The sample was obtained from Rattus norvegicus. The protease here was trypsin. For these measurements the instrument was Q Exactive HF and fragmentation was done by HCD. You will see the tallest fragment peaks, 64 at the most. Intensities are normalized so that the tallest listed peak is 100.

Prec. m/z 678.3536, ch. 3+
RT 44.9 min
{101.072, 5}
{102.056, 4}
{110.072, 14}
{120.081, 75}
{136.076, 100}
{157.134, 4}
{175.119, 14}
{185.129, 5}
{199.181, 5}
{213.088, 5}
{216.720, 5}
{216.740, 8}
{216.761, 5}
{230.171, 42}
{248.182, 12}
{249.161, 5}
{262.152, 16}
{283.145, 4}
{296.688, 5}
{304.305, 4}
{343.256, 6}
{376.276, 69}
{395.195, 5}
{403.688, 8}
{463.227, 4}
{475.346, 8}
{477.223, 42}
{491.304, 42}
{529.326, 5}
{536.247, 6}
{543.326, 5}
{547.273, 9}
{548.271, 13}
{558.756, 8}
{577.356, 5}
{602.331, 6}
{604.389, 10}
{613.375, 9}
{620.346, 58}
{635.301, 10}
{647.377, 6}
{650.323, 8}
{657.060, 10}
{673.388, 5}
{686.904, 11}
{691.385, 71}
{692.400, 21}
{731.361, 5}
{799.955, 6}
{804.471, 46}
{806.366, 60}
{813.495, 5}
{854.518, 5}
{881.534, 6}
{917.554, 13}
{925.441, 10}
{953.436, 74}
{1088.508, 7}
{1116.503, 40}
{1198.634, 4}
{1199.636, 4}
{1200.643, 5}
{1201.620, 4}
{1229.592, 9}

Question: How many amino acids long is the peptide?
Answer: A total of 14 residues.

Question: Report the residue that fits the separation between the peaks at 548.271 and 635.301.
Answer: Gap of 87.030 observed, consistent with residue mass 87.032 for serine (S).

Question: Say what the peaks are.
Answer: 376.28 = y1, 491.30 = y2, 620.35 = y3, 691.39 = y4, 804.47 = y5, 917.55 = y6, 548.27 = b3, 635.30 = b4, 806.37 = b6, 953.44 = b7, 1116.50 = b8, 1229.59 = b9, 602.33 = y3-H2O, 925.44 = a7, 1088.51 = a8, 157.13 = int(LA-CO), 185.13 = int(LA), 102.06 = E immonium, 120.08 = F immonium, 136.08 = Y immonium, 230.17 = tag ion

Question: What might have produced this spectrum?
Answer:
* [+229.1629]-C[+57.0215]SASGNFYILAEDK[+229.1629] 99%